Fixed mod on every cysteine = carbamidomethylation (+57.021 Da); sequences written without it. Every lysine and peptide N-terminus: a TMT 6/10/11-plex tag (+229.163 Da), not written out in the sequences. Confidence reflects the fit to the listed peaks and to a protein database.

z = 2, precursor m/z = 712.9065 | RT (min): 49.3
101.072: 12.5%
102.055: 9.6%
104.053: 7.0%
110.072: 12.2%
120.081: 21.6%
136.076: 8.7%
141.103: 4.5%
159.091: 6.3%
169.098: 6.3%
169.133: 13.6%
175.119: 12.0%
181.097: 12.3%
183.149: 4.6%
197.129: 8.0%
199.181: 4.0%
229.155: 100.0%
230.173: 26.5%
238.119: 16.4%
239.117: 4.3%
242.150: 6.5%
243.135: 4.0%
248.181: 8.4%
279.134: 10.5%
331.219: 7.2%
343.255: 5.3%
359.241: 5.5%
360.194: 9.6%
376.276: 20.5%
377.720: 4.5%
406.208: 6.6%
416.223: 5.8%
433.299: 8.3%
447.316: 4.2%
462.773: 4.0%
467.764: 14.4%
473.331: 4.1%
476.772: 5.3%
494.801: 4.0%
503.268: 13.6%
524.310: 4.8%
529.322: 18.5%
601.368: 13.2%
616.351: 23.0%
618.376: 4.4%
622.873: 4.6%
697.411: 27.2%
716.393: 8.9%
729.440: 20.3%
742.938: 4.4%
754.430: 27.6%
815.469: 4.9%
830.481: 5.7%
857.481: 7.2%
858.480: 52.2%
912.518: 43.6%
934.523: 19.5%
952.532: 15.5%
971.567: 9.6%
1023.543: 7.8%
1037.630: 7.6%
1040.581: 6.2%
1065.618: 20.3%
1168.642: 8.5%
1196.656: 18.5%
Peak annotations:
* 229.155 = y2
* 360.194 = y3
* 331.219 = b1
* 529.322 = b3
* 697.411 = b5
* 754.430 = b6
* 952.532 = b8
* 1065.618 = b9
* 1196.656 = b10
* 934.523 = b8-H2O
* 104.053 = immonium M
* 230.173 = whole tag
Possible peptides:
1. TPTPAGPTIMPL - near certain
Mods: only the fixed ones
Elemental formula: C62[13C]4H110N13[15N]O18S
Calculated mass: 1423.7948 Da
Share of listed intensity explained: 36%
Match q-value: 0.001
Precursor neutral mass: 1423.798 Da
Residues whose order the peaks leave open: P2-T3, P4-A5, P7-T8, P11-L12

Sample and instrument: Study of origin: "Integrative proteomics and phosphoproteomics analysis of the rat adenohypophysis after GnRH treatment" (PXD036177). Organism: Rattus norvegicus. Digested with trypsin. Precursors were fragmented using HCD; instrument: Q Exactive HF.